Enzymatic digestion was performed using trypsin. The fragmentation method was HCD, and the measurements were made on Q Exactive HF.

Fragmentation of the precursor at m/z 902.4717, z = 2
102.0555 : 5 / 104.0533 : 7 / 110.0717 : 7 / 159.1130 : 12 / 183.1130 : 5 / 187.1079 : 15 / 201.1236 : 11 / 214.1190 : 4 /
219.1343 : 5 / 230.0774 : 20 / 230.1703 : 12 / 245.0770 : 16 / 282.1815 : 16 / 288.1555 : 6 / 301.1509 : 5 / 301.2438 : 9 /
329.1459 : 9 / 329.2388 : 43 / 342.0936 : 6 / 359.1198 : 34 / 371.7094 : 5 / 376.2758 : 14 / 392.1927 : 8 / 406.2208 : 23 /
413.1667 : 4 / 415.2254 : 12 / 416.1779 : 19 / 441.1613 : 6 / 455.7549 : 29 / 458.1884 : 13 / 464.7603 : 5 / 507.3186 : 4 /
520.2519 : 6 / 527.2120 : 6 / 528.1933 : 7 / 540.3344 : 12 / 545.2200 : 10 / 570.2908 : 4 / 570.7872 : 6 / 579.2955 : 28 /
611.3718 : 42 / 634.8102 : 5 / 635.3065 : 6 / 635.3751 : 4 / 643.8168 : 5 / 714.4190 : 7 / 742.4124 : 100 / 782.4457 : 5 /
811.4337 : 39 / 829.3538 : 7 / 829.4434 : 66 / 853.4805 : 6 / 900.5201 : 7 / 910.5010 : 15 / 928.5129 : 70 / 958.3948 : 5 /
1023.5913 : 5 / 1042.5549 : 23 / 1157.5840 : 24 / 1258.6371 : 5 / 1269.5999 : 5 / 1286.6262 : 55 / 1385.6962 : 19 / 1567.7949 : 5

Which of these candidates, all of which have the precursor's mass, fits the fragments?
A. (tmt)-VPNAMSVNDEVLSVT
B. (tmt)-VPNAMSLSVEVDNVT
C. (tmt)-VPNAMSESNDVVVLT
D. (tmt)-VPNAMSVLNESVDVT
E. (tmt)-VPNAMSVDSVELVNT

Option: A; peptide: (tmt)-VPNAMSVNDEVLSVT.

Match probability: 0.99
Ions assigned:
102.06 y1-H2O
104.05 imm. M
159.11 internal SV-CO
187.11 internal SV
201.12 y2-H2O
214.12 internal VN
219.13 y2
230.08 internal ND
230.17 tag ion
245.08 internal DE
288.16 y3-H2O
301.15 internal SVN
301.24 a1
329.15 internal VND
329.24 b1
359.12 internal NDE
416.18 internal SVND
458.19 internal VNDE
540.33 b3
611.37 b4
714.42 a5
742.41 b5
811.43 b6-H2O
829.44 b6
900.52 a7
910.50 b7-H2O
928.51 b7
1042.55 b8
1157.58 b9
1258.64 a10
1269.60 b10-NH3
1286.63 b10
1385.70 b11
1567.79 b13-H2O